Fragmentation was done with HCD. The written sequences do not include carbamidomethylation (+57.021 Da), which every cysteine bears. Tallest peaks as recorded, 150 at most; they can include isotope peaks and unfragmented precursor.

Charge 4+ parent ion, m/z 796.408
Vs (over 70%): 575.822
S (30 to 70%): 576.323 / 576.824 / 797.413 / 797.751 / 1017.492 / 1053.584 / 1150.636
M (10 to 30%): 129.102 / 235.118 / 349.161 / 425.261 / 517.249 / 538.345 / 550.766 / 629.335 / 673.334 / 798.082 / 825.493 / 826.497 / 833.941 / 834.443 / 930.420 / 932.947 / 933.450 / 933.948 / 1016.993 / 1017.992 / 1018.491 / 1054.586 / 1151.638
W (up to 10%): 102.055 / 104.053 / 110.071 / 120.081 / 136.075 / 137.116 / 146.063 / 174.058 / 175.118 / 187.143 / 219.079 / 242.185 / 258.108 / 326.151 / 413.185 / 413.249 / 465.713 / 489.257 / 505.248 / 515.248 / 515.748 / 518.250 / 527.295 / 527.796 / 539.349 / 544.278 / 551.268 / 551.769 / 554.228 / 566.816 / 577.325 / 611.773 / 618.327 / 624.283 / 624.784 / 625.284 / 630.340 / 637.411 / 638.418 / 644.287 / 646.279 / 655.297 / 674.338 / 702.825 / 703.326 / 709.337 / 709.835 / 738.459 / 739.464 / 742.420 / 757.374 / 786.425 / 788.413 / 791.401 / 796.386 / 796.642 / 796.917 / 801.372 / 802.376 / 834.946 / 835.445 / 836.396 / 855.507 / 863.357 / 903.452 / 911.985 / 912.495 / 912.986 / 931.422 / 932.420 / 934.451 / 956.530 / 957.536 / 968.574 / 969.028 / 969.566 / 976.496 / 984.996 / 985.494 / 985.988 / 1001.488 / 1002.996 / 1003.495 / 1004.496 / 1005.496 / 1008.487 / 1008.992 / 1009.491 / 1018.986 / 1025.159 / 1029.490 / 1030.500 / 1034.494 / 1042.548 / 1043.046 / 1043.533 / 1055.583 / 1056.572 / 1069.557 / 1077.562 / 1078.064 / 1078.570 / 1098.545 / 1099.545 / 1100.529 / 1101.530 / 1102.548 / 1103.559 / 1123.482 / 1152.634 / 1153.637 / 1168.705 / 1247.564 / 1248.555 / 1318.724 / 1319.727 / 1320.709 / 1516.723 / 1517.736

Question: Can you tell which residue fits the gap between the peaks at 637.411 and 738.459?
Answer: They sit 101.048 apart, and that matches threonine (T) (residue mass 101.048).

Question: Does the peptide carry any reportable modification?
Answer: Yes, it carries acetylation on the N-terminus and oxidation on M10.

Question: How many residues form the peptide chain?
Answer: It contains 28 residues.

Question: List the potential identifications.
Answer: [+42.0106]-MLKEEQEVAM[+15.9949]LGVPHNPAPPMSTVIHIR - very strong

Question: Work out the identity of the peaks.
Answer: y(1) at 175.12, y(3) at 425.26, y(4) at 538.35, y(5) at 637.41, y(6) at 738.46, y(7) at 825.49, y(7)²⁺ at 413.25, y(8) at 956.53, y(9) at 1053.58, y(9)²⁺ at 527.30, y(10) at 1150.64, y(10)²⁺ at 575.82, y(12) at 1318.72, y(15)²⁺ at 833.94, y(17)²⁺ at 911.99, y(20)²⁺ at 1077.56, b(1) at 174.06, b(4) at 544.28, b(6) at 801.37, b(7) at 930.42, b(7)²⁺ at 465.71, b(8) at 1029.49, b(8)²⁺ at 515.25, b(9) at 1100.53, b(9)²⁺ at 550.77, b(10) at 1247.56, b(10)²⁺ at 624.28, b(12)²⁺ at 709.34, b(13) at 1516.72, b(16)²⁺ at 932.95, b(18)²⁺ at 1016.99, y(10)-H2O²⁺ at 566.82, b(18)-NH3²⁺ at 1008.49, a(1) at 146.06, a(8) at 1001.49, internal AM[+15.9949] at 219.08, internal PH at 235.12, internal LK at 242.19, internal EQ at 258.11, internal PPM at 326.15, internal PHN at 349.16, internal PPMS at 413.19, internal PHNPA at 517.25, internal PMSTVI at 629.34, imm(E) at 102.06, imm(M) at 104.05, imm(H) at 110.07, b(8)²⁺ isotope at 515.75, internal PHNPA isotope at 518.25, y(9)²⁺ isotope at 527.80, y(4) isotope at 539.35, b(9)²⁺ isotope at 551.27, b(9)²⁺ 2nd isotope at 551.77, y(10)²⁺ isotope at 576.32, y(10)²⁺ 2nd isotope at 576.82, y(10)²⁺ 3rd isotope at 577.33, b(10)²⁺ isotope at 624.78, b(10)²⁺ 2nd isotope at 625.28, internal PMSTVI isotope at 630.34, y(5) isotope at 638.42, b(12)²⁺ isotope at 709.84, y(6) isotope at 739.46, b(6) isotope at 802.38, y(7) isotope at 826.50, y(15)²⁺ isotope at 834.44, y(15)²⁺ 2nd isotope at 834.95, y(15)²⁺ 3rd isotope at 835.45, b(7) isotope at 931.42, b(7) 2nd isotope at 932.42, b(16)²⁺ isotope at 933.45, b(16)²⁺ 2nd isotope at 933.95, b(16)²⁺ 3rd isotope at 934.45, y(8) isotope at 957.54, b(18)-NH3²⁺ isotope at 1008.99, b(18)-NH3²⁺ 2nd isotope at 1009.49, b(18)²⁺ isotope at 1017.49, b(18)²⁺ 2nd isotope at 1017.99, b(18)²⁺ 3rd isotope at 1018.49, b(8) isotope at 1030.50, y(9) isotope at 1054.59, y(9) 2nd isotope at 1055.58, y(20)²⁺ isotope at 1078.06, y(20)²⁺ 2nd isotope at 1078.57, b(9) isotope at 1101.53, y(10) isotope at 1151.64, y(10) 2nd isotope at 1152.63, y(10) 3rd isotope at 1153.64, y(12) isotope at 1319.73, b(13) isotope at 1517.74

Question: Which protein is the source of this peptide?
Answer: Interferon-induced transmembrane protein 2 (IFITM2, Q01629), residues 21 to 48.

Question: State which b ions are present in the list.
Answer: b1, b4, b6, b7, b8, b9, b10, b12, b13, b16 and b18.

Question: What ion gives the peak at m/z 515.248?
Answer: It is b(8)²⁺ at m/z 515.248: the first 8 residues (MLKEEQEV), charge 2+.